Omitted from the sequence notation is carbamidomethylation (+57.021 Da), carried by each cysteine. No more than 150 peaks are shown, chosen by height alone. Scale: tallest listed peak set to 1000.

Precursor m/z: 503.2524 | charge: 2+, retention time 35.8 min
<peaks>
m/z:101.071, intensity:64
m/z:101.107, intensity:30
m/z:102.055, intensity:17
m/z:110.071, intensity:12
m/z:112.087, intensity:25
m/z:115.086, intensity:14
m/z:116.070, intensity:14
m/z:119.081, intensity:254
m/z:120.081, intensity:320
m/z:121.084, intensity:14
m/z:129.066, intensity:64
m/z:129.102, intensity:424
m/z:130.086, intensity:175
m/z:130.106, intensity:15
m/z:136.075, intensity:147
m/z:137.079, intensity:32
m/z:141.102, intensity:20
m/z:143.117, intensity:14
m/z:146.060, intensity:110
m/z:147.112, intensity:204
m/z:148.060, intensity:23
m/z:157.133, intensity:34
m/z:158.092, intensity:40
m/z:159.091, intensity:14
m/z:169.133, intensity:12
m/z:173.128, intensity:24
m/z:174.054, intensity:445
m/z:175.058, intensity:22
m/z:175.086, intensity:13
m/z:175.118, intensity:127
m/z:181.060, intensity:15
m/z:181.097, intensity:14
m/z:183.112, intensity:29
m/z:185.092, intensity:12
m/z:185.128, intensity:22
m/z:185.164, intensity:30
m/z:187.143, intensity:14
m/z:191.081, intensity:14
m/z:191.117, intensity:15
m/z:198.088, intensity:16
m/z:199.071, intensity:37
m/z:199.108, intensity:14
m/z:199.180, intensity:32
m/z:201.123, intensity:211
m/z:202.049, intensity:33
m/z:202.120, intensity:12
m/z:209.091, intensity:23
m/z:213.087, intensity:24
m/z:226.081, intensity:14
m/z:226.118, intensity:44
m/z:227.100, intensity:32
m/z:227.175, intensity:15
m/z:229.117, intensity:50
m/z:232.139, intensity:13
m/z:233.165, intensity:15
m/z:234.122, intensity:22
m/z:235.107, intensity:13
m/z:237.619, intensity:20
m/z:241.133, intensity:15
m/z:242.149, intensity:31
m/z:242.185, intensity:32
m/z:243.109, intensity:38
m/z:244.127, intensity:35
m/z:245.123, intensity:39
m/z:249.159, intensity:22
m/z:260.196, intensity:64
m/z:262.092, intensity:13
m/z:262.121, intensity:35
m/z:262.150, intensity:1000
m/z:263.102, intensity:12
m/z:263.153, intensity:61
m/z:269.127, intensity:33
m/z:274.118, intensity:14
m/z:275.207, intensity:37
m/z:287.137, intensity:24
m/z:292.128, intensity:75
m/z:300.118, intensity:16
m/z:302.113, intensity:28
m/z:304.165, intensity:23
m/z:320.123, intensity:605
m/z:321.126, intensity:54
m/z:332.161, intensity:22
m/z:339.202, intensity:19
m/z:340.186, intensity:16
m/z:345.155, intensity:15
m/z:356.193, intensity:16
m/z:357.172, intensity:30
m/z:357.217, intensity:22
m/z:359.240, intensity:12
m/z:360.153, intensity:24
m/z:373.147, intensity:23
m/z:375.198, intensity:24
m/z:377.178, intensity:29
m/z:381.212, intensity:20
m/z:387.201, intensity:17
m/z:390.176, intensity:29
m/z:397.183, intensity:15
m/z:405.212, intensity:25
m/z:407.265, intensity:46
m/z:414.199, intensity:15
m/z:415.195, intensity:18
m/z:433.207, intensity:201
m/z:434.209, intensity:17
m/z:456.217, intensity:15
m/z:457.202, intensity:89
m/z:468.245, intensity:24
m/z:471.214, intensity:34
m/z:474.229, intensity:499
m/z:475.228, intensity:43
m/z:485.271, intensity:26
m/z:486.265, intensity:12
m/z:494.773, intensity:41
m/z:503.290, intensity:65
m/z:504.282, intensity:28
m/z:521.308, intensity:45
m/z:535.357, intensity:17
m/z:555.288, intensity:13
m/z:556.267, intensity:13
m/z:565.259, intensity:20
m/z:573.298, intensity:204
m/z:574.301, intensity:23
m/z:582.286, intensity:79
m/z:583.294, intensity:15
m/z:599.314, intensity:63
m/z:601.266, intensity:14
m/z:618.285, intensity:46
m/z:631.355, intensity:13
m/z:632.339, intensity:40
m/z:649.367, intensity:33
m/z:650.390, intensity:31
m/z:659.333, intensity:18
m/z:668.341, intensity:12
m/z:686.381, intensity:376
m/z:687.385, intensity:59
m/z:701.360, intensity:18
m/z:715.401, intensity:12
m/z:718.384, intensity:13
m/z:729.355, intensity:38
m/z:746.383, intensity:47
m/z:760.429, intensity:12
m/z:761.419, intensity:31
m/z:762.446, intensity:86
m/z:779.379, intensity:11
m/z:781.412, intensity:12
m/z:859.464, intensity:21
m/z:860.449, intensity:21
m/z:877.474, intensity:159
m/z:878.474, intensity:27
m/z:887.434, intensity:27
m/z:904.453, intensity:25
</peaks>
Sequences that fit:
* TW(diox)LVPDSR [0.90]
Modifications: dioxidation on W2 | Formula: C44H68N12O15 | Precursor mass error: -2.4 ppm | Cleavages seen: 7 of 7 | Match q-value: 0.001 | Species: Homo sapiens | Stretches of unproven order: none
Assigned peaks: 262.150 = y2, 320.123 = b2, 474.229 = y4, 686.381 = y6, 573.298 = y5, 433.207 = b3, 175.118 = y1, 457.202 = y4-NH3, 292.128 = a2, 263.153 = y2 iso1, 687.385 = y6 iso1, 321.126 = b2 iso1, 475.228 = y4 iso1, 158.092 = y1-NH3, 245.123 = y2-NH3, 377.178 = y3, 302.113 = b2-H2O, 405.212 = a3, 112.087 = Imm-R-NH3, 904.453 = y7, 213.087 = internal PD, 360.153 = y3-NH3, 304.165 = internal W(diox)L-CO, 574.301 = y5 iso1, 332.161 = internal W(diox)L, 237.619 = y4++, 415.195 = b3-H2O, 434.209 = b3 iso1, 300.118 = internal PDS, 456.217 = y4-H2O, 159.091 = Imm-W, 555.288 = y5-H2O, 556.267 = y5-NH3, 185.092 = internal PD-CO

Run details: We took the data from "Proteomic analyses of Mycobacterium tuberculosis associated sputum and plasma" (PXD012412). Species in the dataset: Mycobacterium tuberculosis and Homo sapiens. Recorded for this sample: extract: FASP tryptic digest. Digestion protease: trypsin. Which instrument and fragmentation? Q Exactive and HCD.